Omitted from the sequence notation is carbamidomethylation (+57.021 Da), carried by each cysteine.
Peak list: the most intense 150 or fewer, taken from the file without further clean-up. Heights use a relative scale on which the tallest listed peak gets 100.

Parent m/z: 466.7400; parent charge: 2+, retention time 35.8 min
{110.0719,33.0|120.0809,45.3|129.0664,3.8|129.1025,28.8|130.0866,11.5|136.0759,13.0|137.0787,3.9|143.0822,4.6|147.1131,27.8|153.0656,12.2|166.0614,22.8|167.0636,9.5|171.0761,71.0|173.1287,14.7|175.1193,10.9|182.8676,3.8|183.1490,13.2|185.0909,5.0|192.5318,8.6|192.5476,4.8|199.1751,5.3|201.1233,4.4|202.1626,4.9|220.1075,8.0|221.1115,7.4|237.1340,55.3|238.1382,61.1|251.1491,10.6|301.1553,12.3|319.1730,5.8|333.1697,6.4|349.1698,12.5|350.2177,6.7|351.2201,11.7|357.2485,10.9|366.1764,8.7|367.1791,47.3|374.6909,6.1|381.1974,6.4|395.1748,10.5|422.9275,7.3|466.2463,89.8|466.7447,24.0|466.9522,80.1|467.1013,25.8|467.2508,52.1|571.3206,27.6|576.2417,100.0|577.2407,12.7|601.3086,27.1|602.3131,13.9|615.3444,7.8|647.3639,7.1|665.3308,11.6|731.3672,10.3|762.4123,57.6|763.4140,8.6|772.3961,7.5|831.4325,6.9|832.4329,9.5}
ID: (ac)-QWSRWK 60%
Measured neutral mass: 931.465 Da
Fragment assignments: 129.10 y1-H2O | 130.09 y1-NH3 | 143.08 a1 | 147.11 y1 | 171.08 b1 | 762.41 y5 | 763.41 y5 M+1

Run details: organism=Homo sapiens. The protease used was trypsin. Fragmentation by HCD.